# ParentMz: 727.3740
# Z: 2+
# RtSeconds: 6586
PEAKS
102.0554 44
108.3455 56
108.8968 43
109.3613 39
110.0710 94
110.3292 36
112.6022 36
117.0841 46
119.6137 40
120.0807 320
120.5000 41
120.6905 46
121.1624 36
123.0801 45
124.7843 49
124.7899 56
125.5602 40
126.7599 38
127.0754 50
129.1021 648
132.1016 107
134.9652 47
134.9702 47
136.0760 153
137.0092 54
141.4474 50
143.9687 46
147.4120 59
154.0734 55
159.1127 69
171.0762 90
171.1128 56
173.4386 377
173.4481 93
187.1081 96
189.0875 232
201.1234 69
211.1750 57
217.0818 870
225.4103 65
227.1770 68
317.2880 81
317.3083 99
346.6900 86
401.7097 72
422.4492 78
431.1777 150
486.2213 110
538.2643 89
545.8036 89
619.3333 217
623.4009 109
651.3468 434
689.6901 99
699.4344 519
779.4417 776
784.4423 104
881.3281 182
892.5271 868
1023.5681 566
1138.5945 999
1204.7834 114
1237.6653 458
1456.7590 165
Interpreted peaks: y4 538.2643, y5 +I 651.3468, y6 +K 779.4417, y7 +L 892.5271, y8 +M 1023.5681, y9 +D 1138.5945, y10 +V 1237.6653, y10^2+ 619.3333, b2 +SE 217.0818, b4 +VD 431.1777, a2 189.0875, immonium E 102.0554, immonium F 120.0807
Proposed sequence: SEVDMLKIRSEF - secure, 99%
Modifications: none | Precursor mass error: +3.6 ppm | Observed mass: 1452.733 Da | Stretches of unproven order: S1-E2, R9-F12

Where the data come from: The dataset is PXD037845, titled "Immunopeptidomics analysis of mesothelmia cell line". The material is from Homo sapiens. These are peptides measured without any protease digest. Acquisition instrument: Orbitrap Fusion.